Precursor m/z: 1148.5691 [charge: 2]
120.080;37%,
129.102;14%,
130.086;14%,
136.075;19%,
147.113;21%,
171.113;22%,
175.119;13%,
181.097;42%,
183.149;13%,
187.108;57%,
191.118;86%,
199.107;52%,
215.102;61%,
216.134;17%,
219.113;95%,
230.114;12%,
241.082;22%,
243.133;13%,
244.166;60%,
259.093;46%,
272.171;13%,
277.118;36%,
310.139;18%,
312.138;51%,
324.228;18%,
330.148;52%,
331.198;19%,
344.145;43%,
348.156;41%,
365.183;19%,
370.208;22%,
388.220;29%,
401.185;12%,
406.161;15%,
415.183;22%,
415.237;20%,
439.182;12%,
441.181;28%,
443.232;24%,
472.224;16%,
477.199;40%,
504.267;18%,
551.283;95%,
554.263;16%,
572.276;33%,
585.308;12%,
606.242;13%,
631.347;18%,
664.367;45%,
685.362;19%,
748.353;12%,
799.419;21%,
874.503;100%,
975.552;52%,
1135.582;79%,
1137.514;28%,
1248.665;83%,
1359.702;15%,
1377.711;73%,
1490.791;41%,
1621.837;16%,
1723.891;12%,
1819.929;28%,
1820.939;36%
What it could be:
1. AFEEPTMLELC(+57.02)TPIIYGSPK | 99%
Calculated monoisotopic mass: 2295.1167 Da; Error: +3.0 ppm; Explained intensity: 75%; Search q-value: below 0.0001; Observed mass: 2295.124 Da; Residues whose order the peaks leave open: A1-F2, P5-T6, P13-I14
Peak assignments: 120.080 immonium F | 129.102 y1-H2O | 130.086 y1-NH3 | 136.075 immonium Y | 147.113 y1 | 171.113 PT-CO internal | 181.097 PT-H2O internal | 191.118 a2 | 199.107 PT internal | 219.113 b2 | 241.082 EE-H2O internal | 243.133 LE internal | 244.166 y2 | 259.093 EE internal | 277.118 FE internal | 324.228 PII internal | 330.148 b3-H2O | 331.198 y3 | 348.156 b3 | 370.208 y4-H2O | 388.220 y4 | 406.161 FEE internal | 443.232 PTML internal | 472.224 LC(+57.02)TP internal | 477.199 b4 | 551.283 y5 | 572.276 PTMLE internal | 631.347 PIIYGS internal | 664.367 y6 | 685.362 PTMLEL internal | 874.503 y8 | 975.552 y9 | 1135.582 y10 | 1248.665 y11 | 1359.702 y12-H2O | 1377.711 y12 | 1490.791 y13 | 1621.837 y14 | 1819.929 y16 | 1820.939 y16 isotope

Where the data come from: The material is from Prevotella intermedia ATCC 25611 = DSM 20706. The enzyme used for digestion was trypsin. The mass spectrometer used for acquisition was Orbitrap Fusion Lumos.